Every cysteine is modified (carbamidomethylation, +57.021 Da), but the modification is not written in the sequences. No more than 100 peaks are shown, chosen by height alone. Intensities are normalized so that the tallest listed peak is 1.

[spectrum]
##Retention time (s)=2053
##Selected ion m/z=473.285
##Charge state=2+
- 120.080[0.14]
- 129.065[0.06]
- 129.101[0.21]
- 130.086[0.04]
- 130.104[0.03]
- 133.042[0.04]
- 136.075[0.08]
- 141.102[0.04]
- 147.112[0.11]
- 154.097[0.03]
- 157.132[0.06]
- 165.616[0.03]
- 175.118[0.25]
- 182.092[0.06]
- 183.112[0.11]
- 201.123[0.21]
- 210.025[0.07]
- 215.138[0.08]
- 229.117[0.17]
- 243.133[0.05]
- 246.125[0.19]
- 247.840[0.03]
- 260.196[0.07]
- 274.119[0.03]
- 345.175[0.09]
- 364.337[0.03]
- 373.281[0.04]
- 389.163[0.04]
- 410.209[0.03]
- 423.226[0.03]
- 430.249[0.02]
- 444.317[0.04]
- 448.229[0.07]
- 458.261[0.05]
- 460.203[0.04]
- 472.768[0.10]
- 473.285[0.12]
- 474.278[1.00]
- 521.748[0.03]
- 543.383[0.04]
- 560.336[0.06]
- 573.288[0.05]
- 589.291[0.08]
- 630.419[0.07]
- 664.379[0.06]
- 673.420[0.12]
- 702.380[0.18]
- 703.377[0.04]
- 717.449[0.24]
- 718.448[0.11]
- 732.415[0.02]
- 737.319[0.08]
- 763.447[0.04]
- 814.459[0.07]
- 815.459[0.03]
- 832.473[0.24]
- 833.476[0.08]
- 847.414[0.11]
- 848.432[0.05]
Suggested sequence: LDSSVAILK (99%)
Modified residues: none | Chemical formula: C42H76N10O14 | Bonds covered: 8 of 8 | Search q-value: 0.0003 | Observed mass: 944.555 Da
Identified fragments: 129.101 y(1)-H2O | 130.086 y(1)-NH3 | 130.104 y(1)-H2O isotope | 147.112 y(1) | 201.123 a(2) | 229.117 b(2) | 260.196 y(2) | 345.175 int. SSVA | 373.281 y(3) | 389.163 int. DSSV | 444.317 y(4) | 473.285 precursor 2+ | 543.383 y(5) | 573.288 b(6) | 630.419 y(6) | 717.449 y(7) | 718.448 y(7) isotope | 814.459 y(8)-H2O | 815.459 y(8)-H2O isotope | 832.473 y(8) | 833.476 y(8) isotope

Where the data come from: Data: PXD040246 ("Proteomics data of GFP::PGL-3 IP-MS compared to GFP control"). The sample was taken from Caenorhabditis elegans. Experimental condition: material: embryos; treatment: heat stress (26 °C); extract: GFP-Trap immunoprecipitation. Digestion was done with trypsin. The peptide ions were fragmented by HCD; the mass spectrometer was Orbitrap Exploris 480.